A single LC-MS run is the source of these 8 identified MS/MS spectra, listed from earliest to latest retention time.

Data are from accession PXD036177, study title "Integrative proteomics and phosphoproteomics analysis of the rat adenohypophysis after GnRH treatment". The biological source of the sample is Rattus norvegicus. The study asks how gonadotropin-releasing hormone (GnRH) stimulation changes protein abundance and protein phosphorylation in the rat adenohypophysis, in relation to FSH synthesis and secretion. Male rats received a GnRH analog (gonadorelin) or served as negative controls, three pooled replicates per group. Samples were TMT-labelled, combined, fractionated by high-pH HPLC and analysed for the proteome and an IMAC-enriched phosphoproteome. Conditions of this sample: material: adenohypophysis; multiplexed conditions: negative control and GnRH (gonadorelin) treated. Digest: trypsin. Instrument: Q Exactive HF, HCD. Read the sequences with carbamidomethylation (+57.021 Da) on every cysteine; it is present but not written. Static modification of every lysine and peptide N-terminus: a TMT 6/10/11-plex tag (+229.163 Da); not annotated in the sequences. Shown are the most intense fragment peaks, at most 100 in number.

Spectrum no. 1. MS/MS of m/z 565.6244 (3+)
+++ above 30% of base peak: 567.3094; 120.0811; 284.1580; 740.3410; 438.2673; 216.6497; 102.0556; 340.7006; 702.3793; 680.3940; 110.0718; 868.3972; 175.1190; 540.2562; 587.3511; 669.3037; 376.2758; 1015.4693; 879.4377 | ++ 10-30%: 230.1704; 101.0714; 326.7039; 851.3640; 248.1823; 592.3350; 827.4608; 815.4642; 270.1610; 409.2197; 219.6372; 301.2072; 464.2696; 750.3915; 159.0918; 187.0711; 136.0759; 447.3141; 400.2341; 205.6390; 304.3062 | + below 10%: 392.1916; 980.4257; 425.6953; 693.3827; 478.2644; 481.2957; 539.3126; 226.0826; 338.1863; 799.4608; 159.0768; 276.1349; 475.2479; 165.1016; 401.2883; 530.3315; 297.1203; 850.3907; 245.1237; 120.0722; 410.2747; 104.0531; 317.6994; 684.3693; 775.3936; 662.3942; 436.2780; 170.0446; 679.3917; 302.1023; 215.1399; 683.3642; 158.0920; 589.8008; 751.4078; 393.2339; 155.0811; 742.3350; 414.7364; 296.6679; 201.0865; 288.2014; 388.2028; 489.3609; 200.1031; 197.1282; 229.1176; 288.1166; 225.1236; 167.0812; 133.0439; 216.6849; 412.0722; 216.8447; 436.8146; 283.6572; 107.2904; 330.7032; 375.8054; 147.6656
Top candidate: AHELFQAEMFSR
Reliability: firm, 99%
Lower-ranked matches: none found
Fragment annotation: 101.0714 [immonium Q] | 102.0556 [immonium E] | 104.0531 [immonium M] | 110.0718 [immonium H] | 120.0811 [immonium F] | 158.0920 [y1-NH3] | 175.1190 [y1] | 200.1031 [int QA] | 201.0865 [int AE] | 219.6372 [b2^2+] | 230.1704 [tag ion] | 245.1237 [y2-NH3] | 276.1349 [int FQ] | 284.1580 [b3^2+] | 301.2072 [b1] | 340.7006 [b4^2+] | 392.1916 [y3-NH3] | 409.2197 [y3] | 410.2747 [a2] | 425.6953 [y7-H2O^2+] | 438.2673 [b2] | 478.2644 [b6^2+] | 539.3126 [a3] | 540.2562 [y4] | 567.3094 [b3] | 669.3037 [y5] | 680.3940 [b4] | 740.3410 [y6] | 827.4608 [b5] | 850.3907 [y7-H2O] | 868.3972 [y7] | 1015.4693 [y8]
Probably mixed in: YAQTGEIDGELLR [z=3] - 288.2014 [y2] | 401.2883 [y3] | 464.2696 [b2] | 530.3315 [y4] | 587.3511 [y5] | 693.3827 [b4] | 702.3793 [y6] | 815.4642 [y7] | 879.4377 [b6]

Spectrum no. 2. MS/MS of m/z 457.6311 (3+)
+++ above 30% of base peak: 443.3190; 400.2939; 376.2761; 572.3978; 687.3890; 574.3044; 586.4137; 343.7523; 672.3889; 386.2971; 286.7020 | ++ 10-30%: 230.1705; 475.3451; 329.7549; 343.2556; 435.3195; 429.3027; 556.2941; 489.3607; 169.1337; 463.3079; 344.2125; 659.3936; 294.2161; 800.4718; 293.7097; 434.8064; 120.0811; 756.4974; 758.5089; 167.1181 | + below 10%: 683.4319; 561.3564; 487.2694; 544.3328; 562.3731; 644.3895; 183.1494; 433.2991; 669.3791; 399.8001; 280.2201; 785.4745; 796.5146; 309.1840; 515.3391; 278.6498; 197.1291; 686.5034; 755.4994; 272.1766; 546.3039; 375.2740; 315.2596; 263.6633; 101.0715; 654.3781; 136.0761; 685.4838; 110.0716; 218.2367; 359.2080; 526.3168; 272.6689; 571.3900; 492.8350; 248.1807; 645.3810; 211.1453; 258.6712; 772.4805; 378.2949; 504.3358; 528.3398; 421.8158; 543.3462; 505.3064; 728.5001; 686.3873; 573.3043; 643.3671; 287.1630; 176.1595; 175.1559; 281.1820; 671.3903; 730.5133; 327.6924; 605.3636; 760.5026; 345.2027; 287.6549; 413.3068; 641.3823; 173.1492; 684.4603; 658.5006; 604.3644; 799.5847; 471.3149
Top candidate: INSQLPLK
Reliability: firm, 99%
Lower-ranked matches: none found
Species: Rattus norvegicus
Fragment annotation: 101.0715 [immonium Q] | 230.1705 [tag ion] | 293.7097 [y3^2+] | 315.2596 [a1] | 343.2556 [b1] | 376.2761 [y1] | 429.3027 [a2] | 489.3607 [y2] | 526.3168 [b3-H2O] | 544.3328 [b3] | 586.4137 [y3] | 644.3895 [a4] | 654.3781 [b4-H2O] | 672.3889 [b4] | 785.4745 [b5]

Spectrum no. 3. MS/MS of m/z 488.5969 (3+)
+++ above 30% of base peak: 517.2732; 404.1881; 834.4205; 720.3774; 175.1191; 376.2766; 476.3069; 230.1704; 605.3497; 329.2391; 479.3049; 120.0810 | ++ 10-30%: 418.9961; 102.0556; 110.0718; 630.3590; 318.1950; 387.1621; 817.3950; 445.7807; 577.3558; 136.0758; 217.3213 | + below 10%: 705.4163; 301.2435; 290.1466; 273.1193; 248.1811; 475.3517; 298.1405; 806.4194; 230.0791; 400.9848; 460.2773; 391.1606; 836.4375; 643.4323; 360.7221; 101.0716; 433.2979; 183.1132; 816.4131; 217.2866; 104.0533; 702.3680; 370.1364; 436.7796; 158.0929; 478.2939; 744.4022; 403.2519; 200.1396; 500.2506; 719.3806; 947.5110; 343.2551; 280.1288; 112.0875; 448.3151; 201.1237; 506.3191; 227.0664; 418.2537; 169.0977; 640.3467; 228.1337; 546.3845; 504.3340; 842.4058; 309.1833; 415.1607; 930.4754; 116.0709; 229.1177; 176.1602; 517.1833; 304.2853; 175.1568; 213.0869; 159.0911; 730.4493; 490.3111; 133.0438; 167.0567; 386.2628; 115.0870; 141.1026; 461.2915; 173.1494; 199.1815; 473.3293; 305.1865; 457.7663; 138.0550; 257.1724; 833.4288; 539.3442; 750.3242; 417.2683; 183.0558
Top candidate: VFEDNLLNDR
Reliability: firm, 99%
Lower-ranked matches: none found
Fragment annotation: 102.0556 [immonium E] | 112.0875 [immonium R-NH3] | 120.0810 [immonium F] | 158.0929 [y1-NH3] | 175.1191 [y1] | 200.1396 [int NL-CO] | 228.1337 [int NL] | 230.0791 [int DN] | 230.1704 [tag ion] | 273.1193 [y2-NH3] | 290.1466 [y2] | 301.2435 [a1] | 329.2391 [b1] | 387.1621 [y3-NH3] | 404.1881 [y3] | 448.3151 [a2] | 476.3069 [b2] | 500.2506 [y4-NH3] | 517.2732 [y4] | 577.3558 [a3] | 605.3497 [b3] | 630.3590 [y5] | 702.3680 [b4-H2O] | 720.3774 [b4] | 744.4022 [y6] | 816.4131 [b5-H2O] | 817.3950 [b5-NH3] | 834.4205 [b5] | 842.4058 [y7-NH3] | 930.4754 [b6-NH3] | 947.5110 [b6]

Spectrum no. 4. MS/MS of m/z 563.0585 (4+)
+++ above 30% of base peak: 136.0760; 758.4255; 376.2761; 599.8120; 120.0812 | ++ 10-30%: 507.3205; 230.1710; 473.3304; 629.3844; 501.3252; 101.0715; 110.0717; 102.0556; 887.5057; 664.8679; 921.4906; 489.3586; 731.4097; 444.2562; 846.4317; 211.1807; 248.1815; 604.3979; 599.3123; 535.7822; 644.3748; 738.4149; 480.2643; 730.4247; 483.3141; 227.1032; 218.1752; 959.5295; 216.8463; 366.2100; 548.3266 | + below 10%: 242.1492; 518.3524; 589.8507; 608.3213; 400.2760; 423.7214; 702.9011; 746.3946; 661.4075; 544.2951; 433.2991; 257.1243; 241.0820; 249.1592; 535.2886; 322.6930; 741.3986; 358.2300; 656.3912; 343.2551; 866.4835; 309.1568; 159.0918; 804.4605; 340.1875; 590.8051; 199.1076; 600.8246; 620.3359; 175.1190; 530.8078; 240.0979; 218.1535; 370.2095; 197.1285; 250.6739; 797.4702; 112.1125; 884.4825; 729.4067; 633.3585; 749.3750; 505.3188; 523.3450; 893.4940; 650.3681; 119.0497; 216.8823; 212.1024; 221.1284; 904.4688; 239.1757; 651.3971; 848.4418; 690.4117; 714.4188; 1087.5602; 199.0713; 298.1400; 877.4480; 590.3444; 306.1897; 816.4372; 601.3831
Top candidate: LGTQEYLQQLDSHMK
Reliability: firm, 99%
Lower-ranked matches: none found
Species: Rattus norvegicus
Fragment annotation: 101.0715 [immonium Q] | 102.0556 [immonium E] | 110.0717 [immonium H] | 136.0760 [immonium Y] | 230.1710 [tag ion] | 242.1492 [int LQ] | 257.1243 [int QQ] | 322.6930 [y3^2+] | 343.2551 [b1] | 366.2100 [y4^2+] | 370.2095 [int LQQ] | 376.2761 [y1] | 400.2760 [b2] | 423.7214 [y5^2+] | 473.3304 [a3] | 480.2643 [y6^2+] | 483.3141 [b3-H2O] | 501.3252 [b3] | 507.3205 [y2] | 535.2886 [y7-H2O^2+] | 535.7822 [y7-NH3^2+] | 544.2951 [y7^2+] | 599.3123 [y8-H2O^2+] | 599.8120 [y8-NH3^2+] | 608.3213 [y8^2+] | 629.3844 [b4] | 644.3748 [y3] | 664.8679 [y9^2+] | 731.4097 [y4] | 741.3986 [b5-NH3] | 746.3946 [y10^2+] | 758.4255 [b5] | 846.4317 [y5] | 893.4940 [a6] | 904.4688 [b6-NH3] | 921.4906 [b6] | 959.5295 [y6]

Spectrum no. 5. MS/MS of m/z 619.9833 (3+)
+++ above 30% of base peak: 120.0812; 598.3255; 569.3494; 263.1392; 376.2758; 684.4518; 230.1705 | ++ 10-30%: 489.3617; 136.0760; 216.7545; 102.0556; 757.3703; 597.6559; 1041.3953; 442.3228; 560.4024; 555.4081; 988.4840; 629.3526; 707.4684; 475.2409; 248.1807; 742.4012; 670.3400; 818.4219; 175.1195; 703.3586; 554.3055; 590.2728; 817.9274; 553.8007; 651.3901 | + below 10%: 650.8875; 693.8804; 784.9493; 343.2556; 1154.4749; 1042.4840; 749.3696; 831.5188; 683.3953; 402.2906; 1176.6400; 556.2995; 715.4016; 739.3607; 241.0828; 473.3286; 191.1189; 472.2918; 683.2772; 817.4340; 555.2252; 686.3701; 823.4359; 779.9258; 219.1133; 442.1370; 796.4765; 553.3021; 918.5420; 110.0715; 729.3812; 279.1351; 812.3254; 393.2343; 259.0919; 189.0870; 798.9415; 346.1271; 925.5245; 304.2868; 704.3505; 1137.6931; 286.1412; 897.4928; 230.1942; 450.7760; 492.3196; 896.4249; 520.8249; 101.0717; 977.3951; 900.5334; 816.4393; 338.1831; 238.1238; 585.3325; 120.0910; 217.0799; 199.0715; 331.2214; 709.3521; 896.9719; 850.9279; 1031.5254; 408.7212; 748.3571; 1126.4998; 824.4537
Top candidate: YYNSIGDIIDHYR
Reliability: firm, 99%
Lower-ranked matches: none found
Species: Rattus norvegicus
Fragment annotation: 110.0715 [immonium H] | 136.0760 [immonium Y] | 175.1195 [y1] | 230.1705 [tag ion] | 238.1238 [y3^2+] | 338.1831 [y2] | 393.2343 [b1] | 408.7212 [y6^2+] | 475.2409 [y3] | 556.2995 [b2] | 590.2728 [y4] | 670.3400 [b3] | 703.3586 [y5] | 729.3812 [a4] | 739.3607 [b4-H2O] | 757.3703 [b4] | 816.4393 [y6] | 988.4840 [y8]
Probably mixed in: LVIEFSEEYPNKPPTVR [z=4] - 442.3228 [b2] | 472.2918 [y4] | 555.4081 [b3] | 684.4518 [b4] | 831.5188 [b5] | 1137.6931 [y8] | 1176.6400 [b8]

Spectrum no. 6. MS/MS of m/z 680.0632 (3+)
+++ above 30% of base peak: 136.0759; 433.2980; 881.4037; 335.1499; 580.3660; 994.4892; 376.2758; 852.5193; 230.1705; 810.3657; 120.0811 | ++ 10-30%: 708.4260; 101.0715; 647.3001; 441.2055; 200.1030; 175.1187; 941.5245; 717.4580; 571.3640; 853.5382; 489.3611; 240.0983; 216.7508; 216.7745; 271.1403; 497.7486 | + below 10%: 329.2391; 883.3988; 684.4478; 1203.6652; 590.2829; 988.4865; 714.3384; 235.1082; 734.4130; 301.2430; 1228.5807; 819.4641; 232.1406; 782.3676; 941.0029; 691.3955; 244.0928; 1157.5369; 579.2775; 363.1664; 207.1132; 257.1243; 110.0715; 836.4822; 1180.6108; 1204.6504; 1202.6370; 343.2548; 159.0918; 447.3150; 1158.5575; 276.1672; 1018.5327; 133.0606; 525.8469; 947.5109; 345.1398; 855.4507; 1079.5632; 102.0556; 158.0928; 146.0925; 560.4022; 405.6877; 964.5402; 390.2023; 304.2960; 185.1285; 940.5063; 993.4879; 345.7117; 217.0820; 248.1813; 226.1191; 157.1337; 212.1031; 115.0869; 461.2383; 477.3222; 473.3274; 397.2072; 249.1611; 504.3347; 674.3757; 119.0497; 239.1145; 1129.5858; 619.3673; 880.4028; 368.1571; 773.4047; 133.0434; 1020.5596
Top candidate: VIELPLRPQLSLDCR
Reliability: good, 90%
Lower-ranked matches: none found
Species: Rattus norvegicus
Fragment annotation: 101.0715 [immonium Q] | 102.0556 [immonium E] | 133.0434 [immonium C(cam)] | 158.0928 [y1-NH3] | 175.1187 [y1] | 217.0820 [y3-NH3^2+] | 230.1705 [tag ion] | 301.2430 [a1] | 329.2391 [b1] | 335.1499 [y2] | 525.8469 [b7^2+] | 571.3640 [b3] | 684.4478 [b4] | 734.4130 [y12^2+] | 852.5193 [b13^2+] | 988.4865 [y8]

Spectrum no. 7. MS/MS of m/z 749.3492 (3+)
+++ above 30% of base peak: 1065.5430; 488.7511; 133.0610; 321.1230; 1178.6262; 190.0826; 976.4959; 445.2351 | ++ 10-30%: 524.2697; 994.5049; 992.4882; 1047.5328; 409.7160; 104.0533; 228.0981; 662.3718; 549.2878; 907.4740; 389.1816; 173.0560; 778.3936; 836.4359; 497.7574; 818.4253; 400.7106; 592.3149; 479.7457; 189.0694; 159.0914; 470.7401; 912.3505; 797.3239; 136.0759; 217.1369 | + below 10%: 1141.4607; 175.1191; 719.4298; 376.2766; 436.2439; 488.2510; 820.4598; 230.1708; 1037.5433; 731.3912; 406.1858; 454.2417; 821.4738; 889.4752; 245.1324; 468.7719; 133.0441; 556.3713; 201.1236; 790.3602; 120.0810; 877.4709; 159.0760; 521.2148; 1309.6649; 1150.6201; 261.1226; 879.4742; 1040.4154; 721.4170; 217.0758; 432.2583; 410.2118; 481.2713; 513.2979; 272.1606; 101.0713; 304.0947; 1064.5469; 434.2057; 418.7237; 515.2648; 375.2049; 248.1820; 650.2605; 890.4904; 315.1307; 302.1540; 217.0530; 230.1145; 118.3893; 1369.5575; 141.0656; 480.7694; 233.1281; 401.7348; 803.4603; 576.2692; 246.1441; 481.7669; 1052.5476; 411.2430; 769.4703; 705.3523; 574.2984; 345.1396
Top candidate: SSTSWVDITQDFEDACR
Reliability: good, 90%
Lower-ranked matches: none found
Fragment annotation: 101.0713 [immonium Q] | 120.0810 [immonium F] | 133.0441 [immonium C(cam)] | 159.0914 [immonium W] | 175.1191 [y1] | 230.1708 [tag ion] | 406.1858 [y3] | 521.2148 [y4] | 574.2984 [b4-H2O] | 592.3149 [b4] | 650.2605 [y5] | 778.3936 [b5] | 797.3239 [y6] | 877.4709 [b6] | 912.3505 [y7] | 992.4882 [b7] | 1040.4154 [y8] | 1141.4607 [y9] | 1369.5575 [y11]

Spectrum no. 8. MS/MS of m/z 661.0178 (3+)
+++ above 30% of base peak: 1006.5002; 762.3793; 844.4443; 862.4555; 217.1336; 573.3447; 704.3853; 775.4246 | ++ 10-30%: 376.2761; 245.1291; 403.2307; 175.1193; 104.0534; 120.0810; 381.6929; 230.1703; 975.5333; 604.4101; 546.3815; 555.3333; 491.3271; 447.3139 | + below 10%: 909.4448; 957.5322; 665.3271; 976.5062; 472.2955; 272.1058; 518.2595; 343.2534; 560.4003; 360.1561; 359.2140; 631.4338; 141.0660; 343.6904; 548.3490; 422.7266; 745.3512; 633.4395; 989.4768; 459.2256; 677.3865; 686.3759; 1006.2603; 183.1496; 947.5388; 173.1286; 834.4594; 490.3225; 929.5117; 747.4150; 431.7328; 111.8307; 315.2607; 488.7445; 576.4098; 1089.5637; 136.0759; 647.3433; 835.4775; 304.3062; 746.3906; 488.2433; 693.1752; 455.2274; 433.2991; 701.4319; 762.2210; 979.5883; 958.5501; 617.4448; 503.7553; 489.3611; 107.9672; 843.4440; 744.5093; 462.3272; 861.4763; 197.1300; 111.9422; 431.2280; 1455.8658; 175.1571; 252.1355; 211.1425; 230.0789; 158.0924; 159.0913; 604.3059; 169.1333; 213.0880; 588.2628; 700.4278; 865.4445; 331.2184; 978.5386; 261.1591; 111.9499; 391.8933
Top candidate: ELTMASLPFPFDVER
Reliability: firm, 99%
Lower-ranked matches: none found
Species: Rattus norvegicus
Fragment annotation: 104.0534 [immonium M] | 120.0810 [immonium F] | 158.0924 [y1-NH3] | 175.1193 [y1] | 183.1496 [int LP-CO] | 211.1425 [int LP] | 217.1336 [int PF-CO] | 230.1703 [tag ion] | 245.1291 [int PF] | 331.2184 [a1] | 359.2140 [b1] | 360.1561 [int PFD] | 381.6929 [y6^2+] | 403.2307 [y3] | 455.2274 [y7^2+] | 459.2256 [int PFDV] | 472.2955 [b2] | 503.7553 [y8^2+] | 518.2595 [y4] | 555.3333 [b3-H2O] | 573.3447 [b3] | 665.3271 [y5] | 686.3759 [b4-H2O] | 704.3853 [b4] | 745.3512 [y6-NH3] | 762.3793 [y6] | 775.4246 [b5] | 834.4594 [a6] | 844.4443 [b6-H2O] | 862.4555 [b6] | 909.4448 [y7] | 947.5388 [a7] | 957.5322 [b7-H2O] | 975.5333 [b7] | 989.4768 [y8-NH3] | 1006.5002 [y8]